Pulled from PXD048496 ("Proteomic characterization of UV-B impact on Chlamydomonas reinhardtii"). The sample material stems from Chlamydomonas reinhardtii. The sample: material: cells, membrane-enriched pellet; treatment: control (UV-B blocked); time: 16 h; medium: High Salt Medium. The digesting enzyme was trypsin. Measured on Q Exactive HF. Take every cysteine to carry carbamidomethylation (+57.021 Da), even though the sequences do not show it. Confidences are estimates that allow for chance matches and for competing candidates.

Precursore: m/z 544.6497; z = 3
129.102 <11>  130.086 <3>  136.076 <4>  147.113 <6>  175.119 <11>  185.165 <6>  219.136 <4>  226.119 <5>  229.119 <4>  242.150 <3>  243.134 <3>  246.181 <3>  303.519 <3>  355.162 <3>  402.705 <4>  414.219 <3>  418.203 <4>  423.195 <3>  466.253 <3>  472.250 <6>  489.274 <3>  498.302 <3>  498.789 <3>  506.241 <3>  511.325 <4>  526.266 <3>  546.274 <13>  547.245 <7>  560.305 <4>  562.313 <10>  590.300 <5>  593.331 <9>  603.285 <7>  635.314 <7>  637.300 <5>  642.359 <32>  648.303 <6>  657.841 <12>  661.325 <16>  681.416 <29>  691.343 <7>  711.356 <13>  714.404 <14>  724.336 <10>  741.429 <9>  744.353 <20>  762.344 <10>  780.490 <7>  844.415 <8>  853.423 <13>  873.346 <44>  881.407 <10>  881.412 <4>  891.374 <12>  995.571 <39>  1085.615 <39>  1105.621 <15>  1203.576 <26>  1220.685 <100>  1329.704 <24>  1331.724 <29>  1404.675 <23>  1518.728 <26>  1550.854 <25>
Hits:
  LGLQPQNTVHQLKR	99%
Modifications: none
Calculated monoisotopic mass: 1630.9267 Da
Matched intensity: 33%
Cleavages seen: 7 of 13
Organism: Chlamydomonas reinhardtii
Precursor neutral mass: 1630.927 Da
Order not shown by the fragments: L1-Q4, N7-T8, H10-L12
Peak annotations:
175.119,y1
681.416,y5
780.490,y6
995.571,y8
562.313,y9(2+)
1220.685,y10
1329.704,b12
1105.621,y9-H2O
1331.724,y11-NH3